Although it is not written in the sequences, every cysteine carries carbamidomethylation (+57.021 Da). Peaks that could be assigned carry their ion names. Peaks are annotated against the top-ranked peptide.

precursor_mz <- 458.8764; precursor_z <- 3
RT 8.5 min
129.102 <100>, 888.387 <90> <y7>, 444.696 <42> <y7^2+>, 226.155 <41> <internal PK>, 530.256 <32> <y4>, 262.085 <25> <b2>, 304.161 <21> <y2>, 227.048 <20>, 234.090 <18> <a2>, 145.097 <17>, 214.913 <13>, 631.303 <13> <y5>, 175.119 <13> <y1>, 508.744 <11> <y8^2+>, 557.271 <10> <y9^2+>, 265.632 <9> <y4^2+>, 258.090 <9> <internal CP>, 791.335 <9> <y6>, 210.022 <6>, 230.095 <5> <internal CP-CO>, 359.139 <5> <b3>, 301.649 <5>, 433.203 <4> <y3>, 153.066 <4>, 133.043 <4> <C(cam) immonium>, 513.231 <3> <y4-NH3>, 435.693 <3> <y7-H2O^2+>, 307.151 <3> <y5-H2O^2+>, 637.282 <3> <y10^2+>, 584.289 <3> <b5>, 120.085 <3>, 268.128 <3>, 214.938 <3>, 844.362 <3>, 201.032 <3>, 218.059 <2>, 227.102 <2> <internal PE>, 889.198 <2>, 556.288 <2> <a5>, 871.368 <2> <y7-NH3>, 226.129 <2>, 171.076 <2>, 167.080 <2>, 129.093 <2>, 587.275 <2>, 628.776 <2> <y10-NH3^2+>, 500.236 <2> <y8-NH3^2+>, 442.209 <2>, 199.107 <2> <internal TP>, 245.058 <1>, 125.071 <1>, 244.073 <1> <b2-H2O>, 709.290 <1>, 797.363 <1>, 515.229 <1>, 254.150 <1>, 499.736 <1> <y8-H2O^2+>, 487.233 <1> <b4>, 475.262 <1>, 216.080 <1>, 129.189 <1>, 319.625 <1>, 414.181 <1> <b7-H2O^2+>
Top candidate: TCPKPCTPEER [99%]
Mods: only the fixed ones
Molecular formula: C55H91N17O20S2
Error: +0.4 ppm
Intensity explained: 66%
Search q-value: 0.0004
Measured neutral mass: 1373.607 Da

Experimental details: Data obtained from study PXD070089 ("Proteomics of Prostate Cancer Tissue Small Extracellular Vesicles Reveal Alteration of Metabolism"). The sample was taken from Mus musculus. Experimental condition: material: prostate tissue small extracellular vesicles; extract: ultracentrifugation with iodixanol density cushion. The enzyme used for digestion was trypsin. For these measurements the instrument was Q Exactive HF and fragmentation was done by HCD.